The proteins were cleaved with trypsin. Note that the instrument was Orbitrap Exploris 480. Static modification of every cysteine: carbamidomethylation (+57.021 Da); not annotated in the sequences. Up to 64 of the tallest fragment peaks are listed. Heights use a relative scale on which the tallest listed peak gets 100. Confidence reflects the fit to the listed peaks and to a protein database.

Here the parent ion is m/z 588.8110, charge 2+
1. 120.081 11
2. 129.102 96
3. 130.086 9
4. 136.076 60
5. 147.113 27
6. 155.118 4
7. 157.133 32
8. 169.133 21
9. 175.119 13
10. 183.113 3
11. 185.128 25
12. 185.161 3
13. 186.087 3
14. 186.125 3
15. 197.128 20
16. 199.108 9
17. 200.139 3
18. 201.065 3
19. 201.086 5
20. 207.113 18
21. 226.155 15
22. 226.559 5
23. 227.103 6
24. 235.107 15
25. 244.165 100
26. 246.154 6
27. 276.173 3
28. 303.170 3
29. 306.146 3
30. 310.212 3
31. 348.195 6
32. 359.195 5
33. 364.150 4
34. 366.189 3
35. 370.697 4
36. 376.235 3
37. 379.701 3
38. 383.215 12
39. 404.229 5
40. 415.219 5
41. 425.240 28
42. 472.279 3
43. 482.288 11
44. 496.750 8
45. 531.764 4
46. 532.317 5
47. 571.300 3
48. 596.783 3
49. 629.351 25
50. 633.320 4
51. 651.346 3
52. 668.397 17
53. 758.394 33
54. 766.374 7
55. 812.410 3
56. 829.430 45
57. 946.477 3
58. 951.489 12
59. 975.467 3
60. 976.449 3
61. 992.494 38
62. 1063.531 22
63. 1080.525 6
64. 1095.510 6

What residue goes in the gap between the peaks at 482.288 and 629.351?
The step is 147.063; phenylalanine (F) has residue mass 147.068 and matches it.

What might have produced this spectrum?
IAYAEFVHAR [very high, 99%]

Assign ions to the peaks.
120.081 imm. F | 136.076 imm. Y | 157.133 a_2 | 175.119 y_1 | 185.128 b_2 | 201.086 internal-AE | 207.113 internal-AY-CO | 235.107 internal-AY | 246.154 y_2 | 306.146 internal-AYA | 348.195 b_3 | 364.150 internal-YAE | 366.189 y_3-NH3 | 370.697 y_6-H2O²⁺ | 379.701 y_6²⁺ | 383.215 y_3 | 415.219 y_7²⁺ | 482.288 y_4 | 496.750 y_8²⁺ | 629.351 y_5 | 758.394 y_6 | 812.410 y_7-NH3 | 829.430 y_7 | 975.467 y_8-NH3 | 992.494 y_8 | 1063.531 y_9

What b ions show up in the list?
b2 and b3.

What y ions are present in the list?
y1, y2, y3, y4, y5, y6, y7, y8 and y9.

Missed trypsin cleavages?
Count: 0.